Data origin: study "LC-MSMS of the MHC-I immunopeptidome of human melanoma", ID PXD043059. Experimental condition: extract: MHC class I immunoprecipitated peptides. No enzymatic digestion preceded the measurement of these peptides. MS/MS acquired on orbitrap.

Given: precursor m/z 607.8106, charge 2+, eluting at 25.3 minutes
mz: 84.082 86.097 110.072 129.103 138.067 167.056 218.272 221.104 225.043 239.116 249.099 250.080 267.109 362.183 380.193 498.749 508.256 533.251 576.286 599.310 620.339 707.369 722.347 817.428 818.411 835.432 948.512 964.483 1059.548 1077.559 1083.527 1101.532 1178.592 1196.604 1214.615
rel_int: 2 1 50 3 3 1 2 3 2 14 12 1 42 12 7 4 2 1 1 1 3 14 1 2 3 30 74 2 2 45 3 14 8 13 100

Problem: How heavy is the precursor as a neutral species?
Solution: 1213.607 Da [(m/z − 1.00728) × 2].

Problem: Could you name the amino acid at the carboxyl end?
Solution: Leucine or isoleucine, written L/I.

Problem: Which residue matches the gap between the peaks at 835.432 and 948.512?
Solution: The step is 113.080; leucine or isoleucine (L/I) has residue mass 113.084 and matches it.

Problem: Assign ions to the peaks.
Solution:
620.339 → y6
707.369 → y7 +S
835.432 → y8 +Q
948.512 → y9 +I
1077.559 → y10 +E
267.109 → b2 +HE
380.193 → b3 +I
508.256 → b4 +Q
498.749 → b9²⁺
1083.527 → b10 +S
817.428 → y8-H2O
818.411 → y8-NH3
1059.548 → y10-H2O
249.099 → b2-H2O
362.183 → b3-H2O
239.116 → a2
1214.615 → precursor
86.097 → Imm-L/I
110.072 → Imm-H

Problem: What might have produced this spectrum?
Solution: {"HEIQSGRTSSI": "99%"}

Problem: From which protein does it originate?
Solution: GTP-binding protein 2 (GTPBP2, Q9BX10), residues 213 to 223.

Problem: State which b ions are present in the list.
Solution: b2, b3, b4, b9 and b10.

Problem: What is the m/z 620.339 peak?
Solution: That's y6 at m/z 620.339, in other words the last 6 residues (GRTSSI), charge 1+.

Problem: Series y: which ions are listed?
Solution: y6, y7, y8, y9 and y10.